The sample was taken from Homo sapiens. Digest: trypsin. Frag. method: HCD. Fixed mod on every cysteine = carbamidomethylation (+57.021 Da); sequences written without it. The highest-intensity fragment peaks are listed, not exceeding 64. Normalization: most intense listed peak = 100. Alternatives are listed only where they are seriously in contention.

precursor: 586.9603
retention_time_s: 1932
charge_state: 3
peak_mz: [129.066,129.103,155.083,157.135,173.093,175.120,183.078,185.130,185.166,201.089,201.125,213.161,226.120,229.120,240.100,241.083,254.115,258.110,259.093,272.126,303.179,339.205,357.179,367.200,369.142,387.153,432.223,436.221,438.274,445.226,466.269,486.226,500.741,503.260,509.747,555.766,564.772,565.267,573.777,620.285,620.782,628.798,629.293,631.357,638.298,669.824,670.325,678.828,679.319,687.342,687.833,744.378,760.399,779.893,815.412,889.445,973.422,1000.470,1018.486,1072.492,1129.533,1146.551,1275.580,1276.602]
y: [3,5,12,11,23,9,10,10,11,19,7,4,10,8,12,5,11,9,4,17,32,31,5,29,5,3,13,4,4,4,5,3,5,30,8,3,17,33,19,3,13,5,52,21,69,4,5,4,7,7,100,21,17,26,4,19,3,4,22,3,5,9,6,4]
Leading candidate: EAALVQ[Deamidated]QEEEKAEQR, 0.99
Modifications: deamidation on Q6; Chemical formula: C72H119N21O30; Mass error: +9.0 ppm; Intensity explained: 85%; Backbone bonds with an ion: 14 of 14; Organism: Homo sapiens; Residues whose order the peaks leave open: none
Identified fragments: y11(2+) = 687.833 | y10(2+) = 638.298 | y10-H2O(2+) = 629.293 | y9-NH3(2+) = 565.267 | y2 = 303.179 | y4 = 503.260 | b4-H2O = 367.200 | y13(2+) = 779.893 | a2 = 173.093 | y8 = 1018.486 | y12(2+) = 744.378 | y5 = 631.357 | y9(2+) = 573.777 | y7 = 889.445 | b2 = 201.089 | y9-H2O(2+) = 564.772 | y6 = 760.399 | b3 = 272.126 | y3 = 432.223 | int(AL-CO) = 157.135 | int(LV-CO) = 185.166 | b3-H2O = 254.115 | b2-H2O = 183.078 | int(AL) = 185.130 | y9 = 1146.551 | int(Q[Deamidated]Q) = 258.110 | y1 = 175.120 | y8(2+) = 509.747 | int(VQ[Deamidated]) = 229.120 | int(VQ[Deamidated]-CO) = 201.125 | y11-NH3(2+) = 679.319 | y10 = 1275.580 | int(VQ[Deamidated]Q) = 357.179 | int(EE-H2O) = 241.083 | int(Q[Deamidated]QE-H2O) = 369.142 | b5-H2O = 466.269 | y8-H2O(2+) = 500.741 | int(LV) = 213.161 | y11-H2O(2+) = 678.828 | int(EE) = 259.093 | y7-H2O(2+) = 436.221 | y7(2+) = 445.226 | y14(2+) = 815.412 | y8-H2O = 1000.470 | int(VQ[Deamidated]QE) = 486.226 | int(Q[Deamidated]QE) = 387.153